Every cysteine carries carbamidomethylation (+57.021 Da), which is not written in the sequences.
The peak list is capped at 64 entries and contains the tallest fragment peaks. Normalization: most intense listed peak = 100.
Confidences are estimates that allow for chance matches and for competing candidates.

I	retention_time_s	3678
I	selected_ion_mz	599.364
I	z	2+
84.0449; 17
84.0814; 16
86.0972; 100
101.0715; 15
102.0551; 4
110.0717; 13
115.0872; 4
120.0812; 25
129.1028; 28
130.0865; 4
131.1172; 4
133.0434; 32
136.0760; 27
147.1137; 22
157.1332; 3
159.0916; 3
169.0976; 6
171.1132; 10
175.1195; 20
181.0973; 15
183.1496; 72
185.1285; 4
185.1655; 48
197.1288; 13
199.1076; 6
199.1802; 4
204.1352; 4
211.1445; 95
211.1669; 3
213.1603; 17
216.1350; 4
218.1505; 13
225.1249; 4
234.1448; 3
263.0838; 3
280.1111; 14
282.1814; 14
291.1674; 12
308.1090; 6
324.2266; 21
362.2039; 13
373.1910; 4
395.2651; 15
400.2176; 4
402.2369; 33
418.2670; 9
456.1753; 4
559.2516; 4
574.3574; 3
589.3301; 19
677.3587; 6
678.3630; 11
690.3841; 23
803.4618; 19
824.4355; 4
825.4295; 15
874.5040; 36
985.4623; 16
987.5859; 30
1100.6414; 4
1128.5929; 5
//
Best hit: PLIALTGGIASGK, probability 90%; PLLALTGGIASGK, probability 10%
Mods: none | Elemental formula: C54H96N14O16 | Calculated mass: 1196.7129 Da | Share of listed intensity explained: 58% | Backbone bonds with an ion: 9 of 12 | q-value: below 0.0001 | Residues the ladder does not order: P1-L2, G7-I9
Annotated peaks for the leading candidate: 86.10 = imm(L/I), 211.14 = b_2, 183.15 = a_2, 874.50 = y_10, 402.24 = y_9^2, 987.59 = y_11, 129.10 = y_1-18, 690.38 = y_8, 147.11 = y_1, 324.23 = b_3, 803.46 = y_9, 589.33 = y_7, 84.08 = imm(K-17), 395.27 = b_4, 362.20 = y_4, 291.17 = y_3, 171.11 = int(GI), 130.09 = y_1-17, 204.14 = y_2, 185.13 = int(IA), 157.13 = int(IA-28)

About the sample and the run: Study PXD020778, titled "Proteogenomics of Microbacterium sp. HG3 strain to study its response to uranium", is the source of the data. organism=Microbacterium sp. Sample details: strain: HG3. Digestion protease: trypsin. Instrument: Q Exactive HF.